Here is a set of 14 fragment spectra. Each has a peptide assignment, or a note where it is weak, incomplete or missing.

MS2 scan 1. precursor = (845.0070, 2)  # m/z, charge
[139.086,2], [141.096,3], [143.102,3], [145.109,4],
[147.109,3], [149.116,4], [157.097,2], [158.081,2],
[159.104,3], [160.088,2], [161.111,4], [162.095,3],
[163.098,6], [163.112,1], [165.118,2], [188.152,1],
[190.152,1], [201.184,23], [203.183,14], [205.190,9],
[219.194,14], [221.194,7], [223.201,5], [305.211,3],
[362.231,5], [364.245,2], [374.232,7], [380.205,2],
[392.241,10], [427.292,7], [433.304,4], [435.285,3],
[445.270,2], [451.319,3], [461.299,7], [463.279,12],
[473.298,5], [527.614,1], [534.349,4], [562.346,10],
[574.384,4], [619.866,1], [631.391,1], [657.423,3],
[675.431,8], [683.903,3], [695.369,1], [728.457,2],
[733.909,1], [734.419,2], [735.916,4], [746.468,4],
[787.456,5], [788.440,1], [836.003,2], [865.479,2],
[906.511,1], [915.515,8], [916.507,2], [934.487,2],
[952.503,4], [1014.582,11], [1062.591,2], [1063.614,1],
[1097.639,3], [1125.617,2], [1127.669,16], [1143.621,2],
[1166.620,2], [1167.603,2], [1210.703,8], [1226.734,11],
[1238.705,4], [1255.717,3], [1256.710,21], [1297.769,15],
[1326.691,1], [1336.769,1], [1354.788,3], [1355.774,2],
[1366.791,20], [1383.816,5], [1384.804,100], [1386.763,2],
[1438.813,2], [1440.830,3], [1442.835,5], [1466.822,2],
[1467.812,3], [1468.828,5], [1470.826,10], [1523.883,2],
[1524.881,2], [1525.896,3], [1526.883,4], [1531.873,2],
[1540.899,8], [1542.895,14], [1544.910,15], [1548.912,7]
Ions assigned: y1 at 451.32, y5 at 915.52, y6 at 1014.58, y7 at 1127.67, y8 at 1226.73, b2 at 463.28, b3 at 562.35, b4 at 675.43, b9 at 1238.71, b2-18 at 445.27, b4-18 at 657.42, a2 at 435.29, a3 at 534.35, a9 at 1210.70, p-18(2+) at 836.00, whole tag at 305.21
Match: [iTRAQ8plex]-ASVLVDSYVK[iTRAQ8plex] (confidence 0.45); [iTRAQ8plex]-SAVLVDSYVK[iTRAQ8plex] (confidence 0.05); anything else (confidence 0.50)
The peaks leave doubt about the order of one residue pair.

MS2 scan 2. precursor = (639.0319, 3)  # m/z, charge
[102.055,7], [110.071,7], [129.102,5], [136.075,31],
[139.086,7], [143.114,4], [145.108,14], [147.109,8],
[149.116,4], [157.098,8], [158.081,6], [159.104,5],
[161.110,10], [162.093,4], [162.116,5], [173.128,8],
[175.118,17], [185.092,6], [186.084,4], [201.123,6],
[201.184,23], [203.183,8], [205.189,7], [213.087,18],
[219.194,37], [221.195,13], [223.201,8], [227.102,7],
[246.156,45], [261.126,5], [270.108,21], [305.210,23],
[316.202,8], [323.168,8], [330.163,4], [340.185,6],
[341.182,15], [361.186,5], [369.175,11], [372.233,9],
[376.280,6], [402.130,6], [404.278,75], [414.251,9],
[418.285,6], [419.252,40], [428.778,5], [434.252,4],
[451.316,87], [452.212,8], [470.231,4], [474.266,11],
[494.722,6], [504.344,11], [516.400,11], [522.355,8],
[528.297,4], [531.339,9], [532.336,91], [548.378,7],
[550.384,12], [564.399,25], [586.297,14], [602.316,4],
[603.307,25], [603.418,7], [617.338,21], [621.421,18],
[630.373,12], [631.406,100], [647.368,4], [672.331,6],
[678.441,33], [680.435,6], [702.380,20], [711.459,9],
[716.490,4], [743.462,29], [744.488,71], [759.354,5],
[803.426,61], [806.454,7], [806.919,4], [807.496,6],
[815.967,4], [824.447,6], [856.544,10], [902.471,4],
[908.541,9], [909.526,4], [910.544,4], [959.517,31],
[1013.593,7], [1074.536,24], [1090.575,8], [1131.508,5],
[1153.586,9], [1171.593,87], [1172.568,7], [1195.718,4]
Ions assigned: no ion series assigned
Match: unassigned

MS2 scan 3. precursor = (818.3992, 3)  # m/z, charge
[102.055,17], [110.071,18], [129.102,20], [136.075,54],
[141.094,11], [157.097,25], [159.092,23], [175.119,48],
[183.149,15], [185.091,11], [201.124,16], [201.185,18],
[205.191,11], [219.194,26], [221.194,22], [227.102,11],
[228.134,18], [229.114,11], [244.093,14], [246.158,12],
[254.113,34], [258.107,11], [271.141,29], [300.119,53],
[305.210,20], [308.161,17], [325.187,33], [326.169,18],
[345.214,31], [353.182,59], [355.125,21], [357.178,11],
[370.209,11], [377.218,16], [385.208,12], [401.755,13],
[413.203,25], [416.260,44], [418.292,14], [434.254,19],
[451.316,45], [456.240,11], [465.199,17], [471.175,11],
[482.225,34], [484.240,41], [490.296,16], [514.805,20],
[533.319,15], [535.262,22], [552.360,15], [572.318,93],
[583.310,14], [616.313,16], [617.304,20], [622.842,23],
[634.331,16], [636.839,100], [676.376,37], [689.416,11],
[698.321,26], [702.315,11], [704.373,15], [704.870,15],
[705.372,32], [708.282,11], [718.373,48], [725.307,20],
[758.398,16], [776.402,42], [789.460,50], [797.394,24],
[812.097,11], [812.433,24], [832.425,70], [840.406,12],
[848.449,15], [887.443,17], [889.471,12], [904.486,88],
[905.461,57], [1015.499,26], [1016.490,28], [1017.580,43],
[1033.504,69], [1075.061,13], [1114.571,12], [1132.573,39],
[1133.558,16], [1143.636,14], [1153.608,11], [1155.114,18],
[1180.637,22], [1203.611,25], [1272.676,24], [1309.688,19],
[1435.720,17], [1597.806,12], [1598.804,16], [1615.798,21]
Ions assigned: no ion series assigned
Match: unidentified

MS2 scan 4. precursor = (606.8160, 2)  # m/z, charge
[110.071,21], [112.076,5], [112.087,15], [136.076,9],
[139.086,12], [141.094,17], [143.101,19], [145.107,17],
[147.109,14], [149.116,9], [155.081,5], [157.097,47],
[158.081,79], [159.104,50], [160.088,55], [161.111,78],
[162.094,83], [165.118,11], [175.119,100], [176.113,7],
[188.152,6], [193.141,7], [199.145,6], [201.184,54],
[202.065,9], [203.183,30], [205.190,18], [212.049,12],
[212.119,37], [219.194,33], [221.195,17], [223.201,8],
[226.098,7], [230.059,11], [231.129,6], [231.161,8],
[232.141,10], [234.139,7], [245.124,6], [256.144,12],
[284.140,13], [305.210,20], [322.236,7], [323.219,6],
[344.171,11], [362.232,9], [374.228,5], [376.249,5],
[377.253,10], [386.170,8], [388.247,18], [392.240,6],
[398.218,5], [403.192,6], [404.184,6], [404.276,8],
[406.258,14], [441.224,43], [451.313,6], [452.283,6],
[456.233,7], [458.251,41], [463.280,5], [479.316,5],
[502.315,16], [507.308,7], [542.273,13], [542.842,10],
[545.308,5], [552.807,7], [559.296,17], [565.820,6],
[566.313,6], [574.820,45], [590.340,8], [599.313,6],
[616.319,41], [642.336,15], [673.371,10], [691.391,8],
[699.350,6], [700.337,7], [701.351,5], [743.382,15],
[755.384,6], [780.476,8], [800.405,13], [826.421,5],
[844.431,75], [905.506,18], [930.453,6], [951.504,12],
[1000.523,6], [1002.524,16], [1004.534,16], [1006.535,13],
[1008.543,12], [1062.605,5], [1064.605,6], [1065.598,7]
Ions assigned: y1 at 175.12, y3 at 458.25, y4 at 559.30, b1 at 406.26, b2 at 507.31, b4 at 755.38, y2-17 at 344.17, y3-17 at 441.22, y4-17 at 542.27, y5-64 at 642.34, y6-64 at 743.38, b3-64 at 590.34, b4-64 at 691.39, a2 at 479.32, p-64(2+) at 574.82, imm R-17 at 112.09, whole tag at 305.21
Match: [iTRAQ8plex]-TTM[Oxidation]TPWR (confidence 0.70); anything else (confidence 0.30)

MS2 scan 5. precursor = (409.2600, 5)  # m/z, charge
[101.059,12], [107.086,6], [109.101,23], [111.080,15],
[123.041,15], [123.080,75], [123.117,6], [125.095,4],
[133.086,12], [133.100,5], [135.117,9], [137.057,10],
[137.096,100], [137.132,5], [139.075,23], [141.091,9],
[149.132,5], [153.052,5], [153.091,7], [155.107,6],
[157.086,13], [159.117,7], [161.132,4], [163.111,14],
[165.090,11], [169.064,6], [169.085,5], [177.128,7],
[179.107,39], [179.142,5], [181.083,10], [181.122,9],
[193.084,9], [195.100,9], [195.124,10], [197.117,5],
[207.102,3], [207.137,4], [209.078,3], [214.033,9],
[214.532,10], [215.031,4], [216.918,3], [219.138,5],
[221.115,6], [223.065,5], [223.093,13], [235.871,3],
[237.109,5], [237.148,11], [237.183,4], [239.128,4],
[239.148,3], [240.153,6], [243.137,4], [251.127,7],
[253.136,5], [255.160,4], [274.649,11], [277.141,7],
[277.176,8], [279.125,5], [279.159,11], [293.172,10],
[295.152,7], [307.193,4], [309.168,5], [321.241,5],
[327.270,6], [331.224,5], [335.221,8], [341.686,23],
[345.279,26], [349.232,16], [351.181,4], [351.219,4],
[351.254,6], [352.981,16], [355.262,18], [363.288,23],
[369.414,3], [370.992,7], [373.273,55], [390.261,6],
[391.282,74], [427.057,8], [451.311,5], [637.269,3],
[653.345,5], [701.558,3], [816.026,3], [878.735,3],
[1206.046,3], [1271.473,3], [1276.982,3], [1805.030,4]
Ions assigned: no ion series assigned
Match: not identified

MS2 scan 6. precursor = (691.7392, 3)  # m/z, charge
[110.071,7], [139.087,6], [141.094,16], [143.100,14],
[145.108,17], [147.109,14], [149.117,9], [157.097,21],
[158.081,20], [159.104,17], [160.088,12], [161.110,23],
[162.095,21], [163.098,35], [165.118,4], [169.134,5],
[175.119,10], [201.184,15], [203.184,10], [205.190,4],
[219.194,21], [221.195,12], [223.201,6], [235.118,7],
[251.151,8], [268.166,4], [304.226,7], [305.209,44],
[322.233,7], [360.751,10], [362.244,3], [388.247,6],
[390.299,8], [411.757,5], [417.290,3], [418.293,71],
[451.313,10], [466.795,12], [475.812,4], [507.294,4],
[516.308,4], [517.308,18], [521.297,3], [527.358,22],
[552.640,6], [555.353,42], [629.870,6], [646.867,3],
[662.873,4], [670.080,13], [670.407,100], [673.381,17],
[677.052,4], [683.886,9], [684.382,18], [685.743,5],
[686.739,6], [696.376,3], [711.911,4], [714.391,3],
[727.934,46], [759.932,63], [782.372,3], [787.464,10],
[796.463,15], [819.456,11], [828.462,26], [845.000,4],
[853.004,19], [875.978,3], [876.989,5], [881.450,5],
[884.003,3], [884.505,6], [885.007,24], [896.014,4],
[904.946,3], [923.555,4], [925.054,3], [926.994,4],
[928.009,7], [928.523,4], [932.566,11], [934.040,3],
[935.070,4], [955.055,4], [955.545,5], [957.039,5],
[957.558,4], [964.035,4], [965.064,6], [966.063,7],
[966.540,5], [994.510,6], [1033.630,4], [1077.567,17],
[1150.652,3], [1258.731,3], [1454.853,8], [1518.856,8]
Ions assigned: y1 at 451.31, y3(2+) at 360.75, y5 at 932.57, y5(2+) at 466.80, y6 at 1033.63, y11 at 1518.86, y11(2+) at 759.93, y12(2+) at 828.46, y12(3+) at 552.64, b1 at 418.29, b2 at 555.35, b5(2+) at 411.76, y9-64 at 1258.73, y11-64 at 1454.85, y11-64(2+) at 727.93, y12-64(2+) at 796.46, y12-18(2+) at 819.46, a1 at 390.30, a2 at 527.36, p-64(3+) at 670.41, p-18(3+) at 685.74, int PVA at 268.17, imm H at 110.07, whole tag at 305.21
Match: [iTRAQ8plex]-LHPVAAM[Oxidation]TPDRLK[iTRAQ8plex] (confidence 0.50); anything else (confidence 0.50)

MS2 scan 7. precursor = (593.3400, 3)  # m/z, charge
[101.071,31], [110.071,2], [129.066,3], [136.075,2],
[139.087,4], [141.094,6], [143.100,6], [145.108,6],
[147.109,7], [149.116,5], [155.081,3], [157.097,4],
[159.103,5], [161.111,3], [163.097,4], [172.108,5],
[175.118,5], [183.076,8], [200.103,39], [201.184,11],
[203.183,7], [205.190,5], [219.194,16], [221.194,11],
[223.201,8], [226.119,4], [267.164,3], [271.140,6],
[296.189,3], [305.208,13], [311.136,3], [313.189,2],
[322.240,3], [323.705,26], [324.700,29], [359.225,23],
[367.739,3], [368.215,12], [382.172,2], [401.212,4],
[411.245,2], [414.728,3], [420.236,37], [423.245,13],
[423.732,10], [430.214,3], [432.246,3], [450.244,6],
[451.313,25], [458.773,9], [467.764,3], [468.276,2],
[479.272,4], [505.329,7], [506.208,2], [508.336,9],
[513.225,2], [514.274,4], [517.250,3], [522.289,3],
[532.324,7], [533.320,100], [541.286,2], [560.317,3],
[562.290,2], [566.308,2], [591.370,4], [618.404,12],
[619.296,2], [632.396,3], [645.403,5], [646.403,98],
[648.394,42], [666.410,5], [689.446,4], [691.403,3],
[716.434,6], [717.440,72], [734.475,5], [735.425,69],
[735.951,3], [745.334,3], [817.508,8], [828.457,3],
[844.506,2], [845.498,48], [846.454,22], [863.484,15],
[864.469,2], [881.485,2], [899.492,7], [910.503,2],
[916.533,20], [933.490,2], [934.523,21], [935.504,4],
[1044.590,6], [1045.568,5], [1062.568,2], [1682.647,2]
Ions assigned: no ion series assigned
Match: unassigned

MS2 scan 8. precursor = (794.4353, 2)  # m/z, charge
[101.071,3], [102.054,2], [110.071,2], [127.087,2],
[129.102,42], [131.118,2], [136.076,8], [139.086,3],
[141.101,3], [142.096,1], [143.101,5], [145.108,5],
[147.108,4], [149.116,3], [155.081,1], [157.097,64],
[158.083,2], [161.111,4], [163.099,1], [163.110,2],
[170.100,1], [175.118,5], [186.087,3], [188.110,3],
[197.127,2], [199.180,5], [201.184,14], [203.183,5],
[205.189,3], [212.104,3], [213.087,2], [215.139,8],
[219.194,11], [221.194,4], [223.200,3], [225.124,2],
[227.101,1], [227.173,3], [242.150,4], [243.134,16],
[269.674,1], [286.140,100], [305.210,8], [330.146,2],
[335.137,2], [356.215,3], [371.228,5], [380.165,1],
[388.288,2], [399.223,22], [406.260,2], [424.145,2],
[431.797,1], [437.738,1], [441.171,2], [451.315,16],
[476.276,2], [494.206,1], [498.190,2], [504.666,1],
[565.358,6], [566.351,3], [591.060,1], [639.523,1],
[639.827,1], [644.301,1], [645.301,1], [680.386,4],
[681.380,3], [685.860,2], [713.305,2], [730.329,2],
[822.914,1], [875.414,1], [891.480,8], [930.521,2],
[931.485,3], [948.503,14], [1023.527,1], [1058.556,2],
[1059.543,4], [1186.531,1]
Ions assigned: no ion series assigned
Match: no peptide assigned

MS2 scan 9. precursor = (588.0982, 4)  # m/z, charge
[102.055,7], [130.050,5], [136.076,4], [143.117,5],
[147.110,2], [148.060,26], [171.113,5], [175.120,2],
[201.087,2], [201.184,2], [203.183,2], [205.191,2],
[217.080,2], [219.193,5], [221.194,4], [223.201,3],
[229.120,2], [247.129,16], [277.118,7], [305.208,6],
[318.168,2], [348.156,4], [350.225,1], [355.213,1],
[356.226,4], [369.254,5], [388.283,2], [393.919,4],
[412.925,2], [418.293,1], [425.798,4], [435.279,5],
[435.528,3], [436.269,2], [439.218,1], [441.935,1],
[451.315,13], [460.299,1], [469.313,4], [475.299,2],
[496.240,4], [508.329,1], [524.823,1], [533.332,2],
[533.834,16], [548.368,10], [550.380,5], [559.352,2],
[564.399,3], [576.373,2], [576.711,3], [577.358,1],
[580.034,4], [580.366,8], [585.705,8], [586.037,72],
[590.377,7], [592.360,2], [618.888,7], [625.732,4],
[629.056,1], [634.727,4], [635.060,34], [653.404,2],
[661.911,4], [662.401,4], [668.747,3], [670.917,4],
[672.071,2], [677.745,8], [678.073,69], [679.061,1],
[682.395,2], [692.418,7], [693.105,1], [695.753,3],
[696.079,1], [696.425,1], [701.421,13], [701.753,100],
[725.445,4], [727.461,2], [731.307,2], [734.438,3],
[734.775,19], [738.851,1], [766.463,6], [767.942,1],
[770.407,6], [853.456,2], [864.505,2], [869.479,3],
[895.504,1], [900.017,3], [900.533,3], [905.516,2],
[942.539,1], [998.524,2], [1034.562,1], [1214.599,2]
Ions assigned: y1 at 148.06, y2 at 247.13, y3 at 318.17, b1(2+) at 369.25, b2(2+) at 425.80, b3(2+) at 469.31, b4(2+) at 533.83, b5(2+) at 590.38, b6(2+) at 618.89, b7(2+) at 662.40, b8(3+) at 586.04, b9(3+) at 635.06, b10(3+) at 678.07, b11(3+) at 701.75, b12(3+) at 734.78, y1-18 at 130.05, y2-18 at 229.12, b4-18(2+) at 524.82, b7-18(2+) at 653.40, int LG-28 at 143.12, int LG at 171.11, int EA at 201.09, int SE at 217.08, int FE at 277.12, int GSK[iTRAQ8plex] at 577.36, imm E at 102.06, whole tag at 305.21
Match: [iTRAQ8plex]-K[iTRAQ8plex]LSELGSK[iTRAQ8plex]FEAVE (confidence 0.95)
Modified residues: an iTRAQ 8-plex tag on the N-terminus, an iTRAQ 8-plex tag on K1 and an iTRAQ 8-plex tag on K8; Elemental formula: C85[13C]21H177N24[15N]3O31; Species: Phaeodactylum tricornutum

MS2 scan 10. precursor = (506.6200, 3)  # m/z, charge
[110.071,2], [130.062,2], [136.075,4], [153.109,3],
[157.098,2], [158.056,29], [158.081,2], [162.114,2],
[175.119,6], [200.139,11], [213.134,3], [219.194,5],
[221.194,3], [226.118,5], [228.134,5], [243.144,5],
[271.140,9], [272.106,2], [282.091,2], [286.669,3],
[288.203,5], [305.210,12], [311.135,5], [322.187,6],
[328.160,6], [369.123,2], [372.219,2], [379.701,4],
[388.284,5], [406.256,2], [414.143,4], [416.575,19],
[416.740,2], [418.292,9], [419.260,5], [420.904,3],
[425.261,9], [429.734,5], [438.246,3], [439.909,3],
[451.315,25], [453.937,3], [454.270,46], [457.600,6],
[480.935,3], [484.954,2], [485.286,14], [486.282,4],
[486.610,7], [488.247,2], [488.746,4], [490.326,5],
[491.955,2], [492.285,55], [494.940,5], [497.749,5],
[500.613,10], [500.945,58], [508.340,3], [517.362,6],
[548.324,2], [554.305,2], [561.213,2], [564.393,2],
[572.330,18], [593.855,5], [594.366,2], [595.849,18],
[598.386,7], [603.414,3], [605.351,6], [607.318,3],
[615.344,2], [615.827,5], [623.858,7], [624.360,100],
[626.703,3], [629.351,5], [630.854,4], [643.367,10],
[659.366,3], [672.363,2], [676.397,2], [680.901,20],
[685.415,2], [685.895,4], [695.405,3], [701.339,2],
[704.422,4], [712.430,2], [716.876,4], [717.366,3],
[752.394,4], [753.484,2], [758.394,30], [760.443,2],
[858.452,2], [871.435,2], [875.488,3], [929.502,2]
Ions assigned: no ion series assigned
Match: unknown

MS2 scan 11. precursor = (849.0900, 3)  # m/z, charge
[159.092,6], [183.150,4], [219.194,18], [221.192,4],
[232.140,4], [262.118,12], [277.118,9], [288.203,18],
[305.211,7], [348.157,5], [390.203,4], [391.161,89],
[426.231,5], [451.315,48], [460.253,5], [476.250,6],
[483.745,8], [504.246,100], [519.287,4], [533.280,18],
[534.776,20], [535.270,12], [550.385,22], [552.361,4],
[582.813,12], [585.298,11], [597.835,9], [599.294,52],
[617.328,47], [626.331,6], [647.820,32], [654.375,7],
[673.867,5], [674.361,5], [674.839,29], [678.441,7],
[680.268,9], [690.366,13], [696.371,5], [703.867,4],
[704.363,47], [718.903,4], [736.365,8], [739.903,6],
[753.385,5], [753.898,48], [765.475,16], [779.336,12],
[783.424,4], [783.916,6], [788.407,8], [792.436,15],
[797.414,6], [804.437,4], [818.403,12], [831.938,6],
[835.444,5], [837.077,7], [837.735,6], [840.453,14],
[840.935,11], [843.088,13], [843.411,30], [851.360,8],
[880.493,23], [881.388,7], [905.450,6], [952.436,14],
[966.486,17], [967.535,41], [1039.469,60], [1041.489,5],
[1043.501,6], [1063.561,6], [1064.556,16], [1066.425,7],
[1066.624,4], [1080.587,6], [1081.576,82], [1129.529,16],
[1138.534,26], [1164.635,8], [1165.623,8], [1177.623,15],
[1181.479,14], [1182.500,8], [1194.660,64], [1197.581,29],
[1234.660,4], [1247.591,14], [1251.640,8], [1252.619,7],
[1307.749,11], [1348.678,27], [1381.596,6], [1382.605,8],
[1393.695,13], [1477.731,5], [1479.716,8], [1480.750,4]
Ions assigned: y2 at 232.14, y6 at 680.27, y7 at 779.34, y10 at 1181.48, y12 at 1381.60, b7 at 966.49, b9 at 1164.64, b10 at 1251.64, p-18(3+) at 843.09, p-17(3+) at 843.41, imm W at 159.09, whole tag at 305.21, y12+i at 1382.61
Match: [iTRAQ8plex]-M[Oxidation]AATGVDVVSLDWTVDM[Oxidation]ADGR (confidence 0.60); anything else (confidence 0.40)

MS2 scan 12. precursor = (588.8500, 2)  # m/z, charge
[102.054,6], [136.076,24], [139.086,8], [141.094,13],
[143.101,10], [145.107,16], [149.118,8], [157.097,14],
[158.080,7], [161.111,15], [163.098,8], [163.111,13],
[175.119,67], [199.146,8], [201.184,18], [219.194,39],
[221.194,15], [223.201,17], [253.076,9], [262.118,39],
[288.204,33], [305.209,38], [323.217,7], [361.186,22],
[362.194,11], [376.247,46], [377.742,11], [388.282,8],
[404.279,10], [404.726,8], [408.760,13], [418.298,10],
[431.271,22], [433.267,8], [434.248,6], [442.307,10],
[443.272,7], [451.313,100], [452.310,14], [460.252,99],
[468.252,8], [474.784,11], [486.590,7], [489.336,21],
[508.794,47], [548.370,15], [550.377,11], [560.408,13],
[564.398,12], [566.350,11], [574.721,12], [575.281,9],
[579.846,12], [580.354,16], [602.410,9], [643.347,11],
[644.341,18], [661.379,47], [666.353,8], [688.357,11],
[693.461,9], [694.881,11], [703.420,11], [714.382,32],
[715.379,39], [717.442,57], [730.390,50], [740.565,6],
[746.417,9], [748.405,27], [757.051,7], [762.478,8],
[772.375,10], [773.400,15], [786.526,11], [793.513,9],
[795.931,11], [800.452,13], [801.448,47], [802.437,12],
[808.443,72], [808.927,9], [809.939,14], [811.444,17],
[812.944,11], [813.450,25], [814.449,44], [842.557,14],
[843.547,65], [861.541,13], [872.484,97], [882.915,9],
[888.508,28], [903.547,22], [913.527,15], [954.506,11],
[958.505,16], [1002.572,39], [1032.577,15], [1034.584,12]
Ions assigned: y1 at 175.12, y4 at 460.25, y5 at 575.28, y6 at 688.36, y7 at 801.45, b1 at 376.25, b2 at 489.34, b3 at 602.41, b4 at 717.44, b7 at 1002.57, p-18(2+) at 579.85
Match: [iTRAQ8plex]-AILDGLDR (confidence 0.60); anything else (confidence 0.40)

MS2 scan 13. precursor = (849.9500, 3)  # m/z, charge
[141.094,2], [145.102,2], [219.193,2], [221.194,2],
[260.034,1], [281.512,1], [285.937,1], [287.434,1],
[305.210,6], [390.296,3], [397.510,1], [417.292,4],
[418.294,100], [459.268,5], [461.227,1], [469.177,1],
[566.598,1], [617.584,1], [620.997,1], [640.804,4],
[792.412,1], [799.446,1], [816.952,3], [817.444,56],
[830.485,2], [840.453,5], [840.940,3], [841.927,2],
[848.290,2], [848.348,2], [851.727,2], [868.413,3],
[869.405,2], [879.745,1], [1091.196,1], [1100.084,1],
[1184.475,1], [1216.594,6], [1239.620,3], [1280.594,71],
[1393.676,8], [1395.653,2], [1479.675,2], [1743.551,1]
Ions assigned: no ion series assigned
Match: not identified

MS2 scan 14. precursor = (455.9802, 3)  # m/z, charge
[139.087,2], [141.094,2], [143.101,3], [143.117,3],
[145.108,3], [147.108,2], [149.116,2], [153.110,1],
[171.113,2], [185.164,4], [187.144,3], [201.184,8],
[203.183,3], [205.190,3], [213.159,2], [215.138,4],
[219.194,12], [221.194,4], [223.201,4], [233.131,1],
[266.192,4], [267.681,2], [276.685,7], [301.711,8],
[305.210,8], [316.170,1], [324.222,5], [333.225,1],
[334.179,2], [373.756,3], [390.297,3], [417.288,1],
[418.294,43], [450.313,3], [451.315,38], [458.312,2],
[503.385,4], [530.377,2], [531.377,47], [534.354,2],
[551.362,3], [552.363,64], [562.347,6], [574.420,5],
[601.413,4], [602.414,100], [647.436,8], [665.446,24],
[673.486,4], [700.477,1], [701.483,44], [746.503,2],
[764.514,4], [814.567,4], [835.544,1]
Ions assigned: y1 at 451.32, y2 at 552.36, y2(2+) at 276.69, y3 at 665.45, y3(2+) at 333.23, y4 at 764.51, y5 at 835.54, b1 at 418.29, b2 at 531.38, b3 at 602.41, b4 at 701.48, b5 at 814.57, y2-18 at 534.35, y2-18(2+) at 267.68, y3-18 at 647.44, y3-18(2+) at 324.22, y4-18 at 746.50, y4-18(2+) at 373.76, a1 at 390.30, a2 at 503.39, a3 at 574.42, a4 at 673.49, int AV-28 at 143.12, int AV at 171.11, int VL-28 at 185.16, int LT-28 at 187.14, int VL at 213.16, int LT at 215.14, whole tag at 305.21
Match: [iTRAQ8plex]-LLAVLTK[iTRAQ8plex] (confidence 0.99)
Modified residues: an iTRAQ 8-plex tag on the N-terminus and an iTRAQ 8-plex tag on K7; Elemental formula: C50[13C]14H116N14[15N]2O15

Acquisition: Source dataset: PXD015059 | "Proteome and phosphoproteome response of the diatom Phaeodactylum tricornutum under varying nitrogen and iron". Organism: Phaeodactylum tricornutum. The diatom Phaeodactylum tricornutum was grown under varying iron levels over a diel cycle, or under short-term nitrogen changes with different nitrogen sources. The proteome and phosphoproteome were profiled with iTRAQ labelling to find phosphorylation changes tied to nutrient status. Peptides were produced with trypsin as the protease. The peptides were measured on LTQ Orbitrap Velos.